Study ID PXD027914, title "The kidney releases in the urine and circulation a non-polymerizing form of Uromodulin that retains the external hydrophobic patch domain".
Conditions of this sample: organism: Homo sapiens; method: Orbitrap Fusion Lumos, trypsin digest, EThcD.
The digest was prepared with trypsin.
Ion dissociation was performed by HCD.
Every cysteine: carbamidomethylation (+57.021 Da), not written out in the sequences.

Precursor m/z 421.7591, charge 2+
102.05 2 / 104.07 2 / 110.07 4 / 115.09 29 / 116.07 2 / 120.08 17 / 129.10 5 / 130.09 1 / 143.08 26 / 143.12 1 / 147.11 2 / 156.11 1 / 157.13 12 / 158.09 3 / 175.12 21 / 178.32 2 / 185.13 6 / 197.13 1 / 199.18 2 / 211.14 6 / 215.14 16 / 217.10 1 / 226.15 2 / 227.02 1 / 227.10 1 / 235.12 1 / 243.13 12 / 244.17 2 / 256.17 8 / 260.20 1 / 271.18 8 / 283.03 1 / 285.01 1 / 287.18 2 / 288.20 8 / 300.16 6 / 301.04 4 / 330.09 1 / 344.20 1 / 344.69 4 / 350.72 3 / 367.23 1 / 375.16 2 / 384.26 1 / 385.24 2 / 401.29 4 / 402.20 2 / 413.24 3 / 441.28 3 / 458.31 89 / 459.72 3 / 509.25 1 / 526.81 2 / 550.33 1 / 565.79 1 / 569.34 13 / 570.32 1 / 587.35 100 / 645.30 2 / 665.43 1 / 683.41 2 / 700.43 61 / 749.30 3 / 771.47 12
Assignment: AALEGLLR
Est. probability: 0.98
Modifications: none; Theoretical neutral mass: 841.5022 Da; Backbone bonds with an ion: 7 of 7; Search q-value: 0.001
Peak identities: {"y5": 587.35, "y4": 458.31, "y6": 700.43, "a2": 115.09, "b2": 143.08, "y1": 175.12, "internal LE-CO": 215.14, "y5-H2O": 569.34, "y7": 771.47, "internal AL-CO": 157.13, "internal LE": 243.13, "y2": 288.20, "y2-NH3": 271.18, "b3": 256.17, "internal LEG": 300.16, "internal AL": 185.13, "y3": 401.29, "y4-NH3": 441.28, "y1-NH3": 158.09, "y6²⁺": 350.72, "internal LEGL": 413.24, "imm(E)": 102.05, "y6-NH3": 683.41, "y3-NH3": 384.26, "y5-NH3": 570.32}